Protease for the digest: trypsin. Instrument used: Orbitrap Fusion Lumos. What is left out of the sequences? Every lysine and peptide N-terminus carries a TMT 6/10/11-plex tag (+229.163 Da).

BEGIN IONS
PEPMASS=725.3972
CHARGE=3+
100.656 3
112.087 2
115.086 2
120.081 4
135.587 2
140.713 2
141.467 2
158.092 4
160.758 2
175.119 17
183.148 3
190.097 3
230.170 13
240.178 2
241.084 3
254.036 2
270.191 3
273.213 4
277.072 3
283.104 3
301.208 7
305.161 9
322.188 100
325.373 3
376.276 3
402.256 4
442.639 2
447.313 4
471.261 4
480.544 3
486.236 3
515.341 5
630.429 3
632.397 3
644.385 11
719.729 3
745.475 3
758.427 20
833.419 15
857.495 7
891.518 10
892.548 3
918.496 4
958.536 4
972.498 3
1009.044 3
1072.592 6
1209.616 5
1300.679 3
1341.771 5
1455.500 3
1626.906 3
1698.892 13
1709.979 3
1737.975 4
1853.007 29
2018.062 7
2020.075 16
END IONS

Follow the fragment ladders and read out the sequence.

Charge 3+ and m/z 725.3972 put the neutral mass of the precursor at 2173.170 Da.

Here is the y series, read from the C-terminus and starting from water plus a proton (19.018):
y1 175.119: +156.101 = R
y2 322.188: +147.069 = F
y? 833.419: +511.231 = a stretch of undetermined residues
From the last y ion to the whole peptide (MH+): 1340.76 = a stretch of undetermined residues

b ions: N-terminus first, starting mass one proton (1.007):
b1 301.208: +300.201 = A with the terminal +229.16
b2 402.256: +101.048 = T
b3 515.341: +113.085 = L/I
b4 644.385: +129.044 = E
b5 758.427: +114.042 = N
b6 857.495: +99.068 = V
b7 958.536: +101.041 = T
b8 1072.592: +114.056 = N
b10 1341.771: +269.179 = a gap that fits L/I + R (order open)
b? 1737.975: +396.204 = a stretch of undetermined residues
b? 1853.007: +115.032 = D
Remaining mass between the last b ion and MH+ - H2O: 303.16 = a gap that fits F + R (order open)

Partial sequence: ATLENVTN[269.179 Da][396.204 Da]DFR. Leu and Ile weigh the same, so both are written L.

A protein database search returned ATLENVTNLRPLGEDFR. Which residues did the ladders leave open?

- LR: calculated 269.185, observed 269.179
- PLGE: calculated 396.201, observed 396.204
Total: 2173.169 Da calculated, 2173.170 Da from the precursor.

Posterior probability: 99%
Fragment assignments:
322.188: y2
1853.007: b15
758.427: b5
175.119: y1
833.419: y7
230.170: cleaved tag
644.385: b4
305.161: y2-NH3
301.208: b1
857.495: b6
1072.592: b8
1341.771: b10
515.341: b3
120.081: imm(F)
158.092: y1-NH3
402.256: b2
273.213: a1
1737.975: b14
918.496: b15-NH3(2+)
958.536: b7
972.498: y8-NH3
1709.979: a14
270.191: LR internal
1300.679: y11-NH3
719.729: precursor-NH3(3+)
112.087: imm(R-NH3)